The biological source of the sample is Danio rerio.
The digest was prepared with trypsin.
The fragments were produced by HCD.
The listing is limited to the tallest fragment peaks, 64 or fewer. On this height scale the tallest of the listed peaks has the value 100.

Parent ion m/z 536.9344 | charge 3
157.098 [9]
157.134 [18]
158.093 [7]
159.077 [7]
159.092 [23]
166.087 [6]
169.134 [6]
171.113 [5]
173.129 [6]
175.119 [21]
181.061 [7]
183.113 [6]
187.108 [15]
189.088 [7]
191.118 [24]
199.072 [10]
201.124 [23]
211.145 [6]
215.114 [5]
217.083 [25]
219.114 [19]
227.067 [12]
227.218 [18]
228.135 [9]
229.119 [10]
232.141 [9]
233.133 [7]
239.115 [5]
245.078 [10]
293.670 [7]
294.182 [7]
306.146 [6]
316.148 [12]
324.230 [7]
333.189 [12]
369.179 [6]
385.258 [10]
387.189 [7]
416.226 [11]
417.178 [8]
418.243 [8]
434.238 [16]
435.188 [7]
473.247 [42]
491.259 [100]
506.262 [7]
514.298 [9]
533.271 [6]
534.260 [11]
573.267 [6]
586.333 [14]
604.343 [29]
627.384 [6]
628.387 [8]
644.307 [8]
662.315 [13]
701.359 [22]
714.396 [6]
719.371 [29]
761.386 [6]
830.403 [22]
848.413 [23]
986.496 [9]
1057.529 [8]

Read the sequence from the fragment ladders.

Precursor at m/z 536.9344 and 3+, hence neutral mass 1607.781 Da.

Reading the y ions from the C-terminus, with water plus a proton (19.018) as the start:
y1 175.119: +156.101 = R
y2 232.141: +57.022 = G
y3 333.189: +101.048 = T
y4 434.238: +101.049 = T
y5 491.259: +57.021 = G
y6 604.343: +113.084 = L/I
y7 719.371: +115.028 = D
y8 848.413: +129.042 = E
From the last y ion to the whole peptide (MH+): 760.38 = a gap that this step does not resolve

b series, reading in from the N-terminus, initial value a proton (1.007):
b2 219.114: +218.107 = a gap, perhaps A + F
b3 306.146: +87.032 = S
b4 435.188: +129.042 = E
b5 534.260: +99.072 = V
b(n) 662.315: +128.055 = a gap, perhaps Q, or A + G
b(n) 761.386: +99.071 = V

From these steps alone: (218.107 Da)SEV(128.055 Da)VEDLGTTGR. Each L may be isoleucine.

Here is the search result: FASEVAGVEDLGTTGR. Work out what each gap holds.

- FA: calculated 218.106, observed 218.107
- AG: calculated 128.059, observed 128.055
The whole peptide comes to 1607.779 Da, against 1607.781 measured.

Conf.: very high
Peak annotations:
* 157.10 = GV internal
* 158.09 = y1-NH3
* 159.08 = AS internal
* 171.11 = VA internal
* 175.12 = y1
* 189.09 = SE-CO internal
* 191.12 = a2
* 199.07 = SE-H2O internal
* 201.12 = EV-CO internal
* 215.11 = y2-NH3
* 217.08 = SE internal
* 219.11 = b2
* 227.07 = ED-H2O internal
* 228.14 = VAG internal
* 229.12 = EV internal
* 232.14 = y2
* 245.08 = ED internal
* 293.67 = y6-H2O++
* 306.15 = b3
* 333.19 = y3
* 387.19 = ASEV internal
* 416.23 = y4-H2O
* 417.18 = b4-H2O
* 434.24 = y4
* 435.19 = b4
* 473.25 = y5-H2O
* 491.26 = y5
* 506.26 = a5
* 534.26 = b5
* 586.33 = y6-H2O
* 604.34 = y6
* 644.31 = b7-H2O
* 662.32 = b7
* 701.36 = y7-H2O
* 719.37 = y7
* 761.39 = b8
* 830.40 = y8-H2O
* 848.41 = y8
* 986.50 = y10-H2O
* 1057.53 = y11-H2O